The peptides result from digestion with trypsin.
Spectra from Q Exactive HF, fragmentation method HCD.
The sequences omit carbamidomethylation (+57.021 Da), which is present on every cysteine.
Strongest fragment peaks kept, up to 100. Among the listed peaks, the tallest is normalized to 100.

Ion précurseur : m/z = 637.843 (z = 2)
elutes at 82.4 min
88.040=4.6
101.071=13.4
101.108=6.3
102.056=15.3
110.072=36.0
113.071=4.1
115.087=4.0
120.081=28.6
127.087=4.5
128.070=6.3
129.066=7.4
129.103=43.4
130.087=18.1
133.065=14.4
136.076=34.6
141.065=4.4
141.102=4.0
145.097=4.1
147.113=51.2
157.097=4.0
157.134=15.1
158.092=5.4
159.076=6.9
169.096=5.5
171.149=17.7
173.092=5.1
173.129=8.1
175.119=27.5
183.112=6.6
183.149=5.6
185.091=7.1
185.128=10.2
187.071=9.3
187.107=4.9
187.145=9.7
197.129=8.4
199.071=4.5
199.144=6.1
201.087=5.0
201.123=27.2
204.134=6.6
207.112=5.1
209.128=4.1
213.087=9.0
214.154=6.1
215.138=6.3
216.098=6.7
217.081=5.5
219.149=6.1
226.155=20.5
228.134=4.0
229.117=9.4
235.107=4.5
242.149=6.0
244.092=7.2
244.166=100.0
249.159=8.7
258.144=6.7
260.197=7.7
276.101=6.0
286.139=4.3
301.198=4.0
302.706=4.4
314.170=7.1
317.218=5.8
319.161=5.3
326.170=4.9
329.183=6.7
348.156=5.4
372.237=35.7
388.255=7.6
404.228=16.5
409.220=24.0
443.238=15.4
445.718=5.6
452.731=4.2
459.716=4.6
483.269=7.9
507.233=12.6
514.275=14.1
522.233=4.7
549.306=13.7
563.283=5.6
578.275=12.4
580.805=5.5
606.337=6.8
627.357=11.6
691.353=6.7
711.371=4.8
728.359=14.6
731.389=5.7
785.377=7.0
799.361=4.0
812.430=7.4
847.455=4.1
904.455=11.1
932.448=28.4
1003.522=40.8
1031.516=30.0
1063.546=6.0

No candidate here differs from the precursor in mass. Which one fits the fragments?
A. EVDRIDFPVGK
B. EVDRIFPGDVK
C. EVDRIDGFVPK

EVDRIDGFVPK (C).

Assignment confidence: 98%
Peak annotations: 244.166 y2 | 147.113 y1 | 129.103 y1-H2O | 1003.522 a9 | 1031.516 b9 | 120.081 immonium F | 932.448 b8 | 201.123 a2 | 226.155 y2-H2O | 130.087 y1-NH3 | 102.056 a1 | 728.359 b6 | 904.455 a8 | 229.117 b2 | 785.377 b7 | 101.108 immonium K | 88.040 immonium D | 286.139 int. IDG